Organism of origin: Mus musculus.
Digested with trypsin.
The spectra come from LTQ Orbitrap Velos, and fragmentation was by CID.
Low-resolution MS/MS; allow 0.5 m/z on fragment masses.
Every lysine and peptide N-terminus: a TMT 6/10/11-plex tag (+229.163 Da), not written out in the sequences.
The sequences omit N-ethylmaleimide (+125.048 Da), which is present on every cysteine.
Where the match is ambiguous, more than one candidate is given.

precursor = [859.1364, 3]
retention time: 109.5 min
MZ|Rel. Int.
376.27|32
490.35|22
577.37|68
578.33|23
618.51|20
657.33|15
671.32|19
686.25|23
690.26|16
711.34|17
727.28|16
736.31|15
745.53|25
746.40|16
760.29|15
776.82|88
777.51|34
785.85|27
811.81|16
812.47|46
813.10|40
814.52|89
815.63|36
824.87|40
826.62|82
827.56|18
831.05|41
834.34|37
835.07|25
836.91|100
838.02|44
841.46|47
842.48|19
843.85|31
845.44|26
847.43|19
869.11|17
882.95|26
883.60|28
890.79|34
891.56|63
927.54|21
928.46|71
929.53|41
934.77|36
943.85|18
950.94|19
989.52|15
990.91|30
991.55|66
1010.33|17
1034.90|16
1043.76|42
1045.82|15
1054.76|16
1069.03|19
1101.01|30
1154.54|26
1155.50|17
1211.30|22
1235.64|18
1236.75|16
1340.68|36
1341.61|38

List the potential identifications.
* AGELEQAPEWPFTLSISNK, 99%

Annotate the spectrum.
mz,ion
376.27,y1
490.35,y2
577.37,y3
578.33,y3 M+1
618.51,y9 2+
671.32,b10 2+
711.34,y10 2+ or b5-H2O
777.51,y5
824.87,y12 2+
843.85,b13 2+
928.46,b7
929.53,b7 M+1
991.55,y7
1043.76,b17 2+
1154.54,b9
1155.50,b9 M+1
1235.64,y9
1236.75,y9 M+1
1340.68,b10

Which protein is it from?
Rhotekin (Rtkn, Q8C6B2), residues 368 to 386.